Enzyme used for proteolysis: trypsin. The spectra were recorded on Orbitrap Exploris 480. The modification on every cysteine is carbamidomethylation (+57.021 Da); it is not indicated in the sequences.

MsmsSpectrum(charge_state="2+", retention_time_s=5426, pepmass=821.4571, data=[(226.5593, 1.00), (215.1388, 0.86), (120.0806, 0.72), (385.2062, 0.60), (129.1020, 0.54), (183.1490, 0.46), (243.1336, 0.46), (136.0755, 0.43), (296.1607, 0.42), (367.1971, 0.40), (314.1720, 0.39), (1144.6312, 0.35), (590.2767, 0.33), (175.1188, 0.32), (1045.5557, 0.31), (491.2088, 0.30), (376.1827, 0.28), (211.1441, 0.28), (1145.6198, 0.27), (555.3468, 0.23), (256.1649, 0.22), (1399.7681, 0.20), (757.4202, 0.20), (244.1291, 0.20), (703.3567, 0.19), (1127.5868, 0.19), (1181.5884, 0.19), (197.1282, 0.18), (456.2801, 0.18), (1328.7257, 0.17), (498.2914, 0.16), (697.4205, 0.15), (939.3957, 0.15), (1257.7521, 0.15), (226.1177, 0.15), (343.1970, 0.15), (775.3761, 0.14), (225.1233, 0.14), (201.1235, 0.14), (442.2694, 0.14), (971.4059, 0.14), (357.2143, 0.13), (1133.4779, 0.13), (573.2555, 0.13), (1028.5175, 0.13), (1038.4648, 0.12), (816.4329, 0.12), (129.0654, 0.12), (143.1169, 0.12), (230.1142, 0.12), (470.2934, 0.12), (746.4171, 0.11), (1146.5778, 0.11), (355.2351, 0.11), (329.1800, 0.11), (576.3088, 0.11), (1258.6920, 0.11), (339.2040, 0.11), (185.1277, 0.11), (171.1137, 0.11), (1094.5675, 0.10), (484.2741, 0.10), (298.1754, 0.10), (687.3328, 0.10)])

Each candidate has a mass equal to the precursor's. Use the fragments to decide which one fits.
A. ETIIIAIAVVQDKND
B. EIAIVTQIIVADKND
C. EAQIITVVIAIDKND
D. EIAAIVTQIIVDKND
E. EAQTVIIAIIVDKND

Result: D, EIAAIVTQIIVDKND.

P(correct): 0.99
Ions assigned:
* 215.14 = a2
* 385.21 = b4
* 243.13 = b2
* 296.16 = b3-H2O
* 367.20 = b4-H2O
* 314.17 = b3
* 1144.63 = y10
* 590.28 = y5
* 1045.56 = y9
* 491.21 = y4
* 376.18 = y3
* 256.16 = int. IAA
* 1399.77 = y13
* 244.13 = int. DK
* 703.36 = y6
* 1127.59 = y10-NH3
* 456.28 = int. TQII
* 1328.73 = y12
* 498.29 = b5
* 343.20 = int. TQI
* 225.12 = b2-H2O
* 201.12 = int. VT
* 357.21 = a4
* 573.26 = y5-NH3
* 1028.52 = y9-NH3
* 816.43 = y7
* 230.11 = int. TQ
* 470.29 = a5
* 746.42 = b14-NH3++
* 355.24 = int. QII
* 329.18 = int. VTQ
* 185.13 = int. IA